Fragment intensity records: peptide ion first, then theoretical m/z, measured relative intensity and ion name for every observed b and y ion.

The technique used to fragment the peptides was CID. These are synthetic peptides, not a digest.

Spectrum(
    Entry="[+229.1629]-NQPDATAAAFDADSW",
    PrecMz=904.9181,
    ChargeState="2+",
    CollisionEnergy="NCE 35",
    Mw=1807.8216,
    data=[(344.213, 86, "b1"), (472.272, 285, "b2"), (569.324, 29, "b3"), (593.220, 200, "y5"), (684.351, 114, "b4"), (740.289, 428, "y6"), (755.389, 171, "b5"), (811.326, 770, "y7"), (856.436, 285, "b6"), (882.363, 999, "y8"), (927.473, 257, "b7"), (953.400, 86, "y9"), (998.510, 514, "b8"), (1054.448, 171, "y10"), (1069.548, 685, "b9"), (1125.485, 29, "y11"), (1216.616, 599, "b10"), (1331.643, 86, "b11"), (1337.564, 171, "y13"), (1402.680, 114, "b12"), (1465.623, 57, "y14"), (1517.707, 57, "b13"), (1604.739, 29, "b14")]
)

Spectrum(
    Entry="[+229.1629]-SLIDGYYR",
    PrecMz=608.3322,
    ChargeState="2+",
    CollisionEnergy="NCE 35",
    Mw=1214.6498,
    data=[(175.119, 10, "y1"), (317.202, 50, "b1"), (338.182, 10, "y2"), (430.286, 70, "b2"), (501.246, 20, "y3"), (543.370, 180, "b3"), (558.267, 999, "y4"), (658.397, 859, "b4"), (673.294, 50, "y5"), (715.419, 90, "b5"), (786.378, 50, "y6"), (878.482, 170, "b6"), (899.462, 40, "y7"), (1041.545, 80, "b7")]
)

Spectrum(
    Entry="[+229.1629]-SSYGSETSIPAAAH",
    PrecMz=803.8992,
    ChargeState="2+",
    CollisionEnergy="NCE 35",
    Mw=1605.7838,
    data=[(227.114, 10, "y2"), (298.151, 30, "y3"), (369.188, 10, "y4"), (404.234, 10, "b2"), (448.727, 60, "y9²⁺"), (466.241, 480, "y5"), (567.298, 20, "b3"), (579.325, 30, "y6"), (624.319, 30, "b4"), (666.357, 20, "y7"), (711.351, 30, "b5"), (767.405, 40, "y8"), (840.394, 100, "b6"), (941.441, 70, "b7"), (1028.473, 270, "b8"), (1040.501, 20, "y11"), (1141.557, 999, "b9"), (1203.564, 10, "y12"), (1238.610, 10, "b10"), (1290.596, 10, "y13"), (1309.647, 100, "b11"), (1380.684, 180, "b12"), (1451.722, 420, "b13")]
)

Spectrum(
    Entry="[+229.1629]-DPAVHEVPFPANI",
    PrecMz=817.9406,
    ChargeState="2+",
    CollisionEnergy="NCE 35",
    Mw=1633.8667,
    data=[(246.145, 10, "y2"), (345.197, 90, "b1"), (414.235, 320, "y4"), (439.732, 70, "b6²⁺"), (489.266, 120, "b7²⁺"), (513.287, 30, "b3"), (537.793, 40, "b8²⁺"), (561.303, 20, "y5"), (597.319, 40, "y11²⁺"), (611.327, 130, "b9²⁺"), (612.355, 130, "b4"), (658.356, 490, "y6"), (659.853, 150, "b10²⁺"), (695.372, 130, "b11²⁺"), (749.414, 80, "b5"), (752.393, 350, "b12²⁺"), (757.424, 80, "y7"), (878.457, 280, "b6"), (977.525, 999, "b7"), (1023.526, 50, "y9"), (1074.578, 20, "b8"), (1193.631, 20, "y11"), (1221.646, 320, "b9"), (1290.684, 80, "y12")]
)

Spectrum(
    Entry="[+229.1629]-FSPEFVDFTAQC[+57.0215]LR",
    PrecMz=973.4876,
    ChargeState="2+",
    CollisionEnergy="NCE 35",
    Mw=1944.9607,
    data=[(377.239, 170, "b1"), (448.234, 20, "y3"), (464.271, 280, "b2"), (576.292, 30, "y4"), (647.329, 60, "y5"), (690.366, 190, "b4"), (748.377, 70, "y6"), (837.434, 160, "b5"), (895.445, 999, "y7"), (936.503, 170, "b6"), (1010.472, 190, "y8"), (1051.530, 789, "b7"), (1109.541, 110, "y9"), (1198.598, 70, "b8"), (1256.609, 220, "y10"), (1299.646, 70, "b9"), (1370.683, 50, "b10"), (1385.652, 40, "y11"), (1482.705, 569, "y12"), (1498.742, 60, "b11"), (1569.737, 330, "y13"), (1658.772, 30, "b12"), (1771.856, 60, "b13")]
)

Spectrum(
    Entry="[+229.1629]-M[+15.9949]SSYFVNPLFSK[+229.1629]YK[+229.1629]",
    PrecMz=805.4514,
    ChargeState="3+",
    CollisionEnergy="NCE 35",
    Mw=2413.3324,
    data=[(376.276, 230, "y1"), (377.206, 120, "b1"), (448.802, 110, "y3²⁺"), (464.238, 30, "b2"), (492.318, 230, "y4²⁺"), (539.339, 420, "y2"), (551.270, 50, "b3"), (565.852, 310, "y5²⁺"), (622.394, 30, "y6²⁺"), (670.921, 679, "y7²⁺"), (714.333, 140, "b4"), (727.942, 360, "y8²⁺"), (777.476, 200, "y9²⁺"), (851.011, 160, "y10²⁺"), (861.401, 220, "b5"), (896.597, 240, "y3"), (932.542, 240, "y11²⁺"), (938.508, 300, "b12²⁺"), (960.470, 210, "b6"), (976.058, 210, "y12²⁺"), (983.629, 370, "y4"), (1019.574, 609, "y13²⁺"), (1074.513, 410, "b7"), (1130.697, 999, "y5"), (1243.781, 30, "y6"), (1284.650, 50, "b9"), (1340.834, 140, "y7"), (1431.718, 20, "b10"), (1454.877, 100, "y8")]
)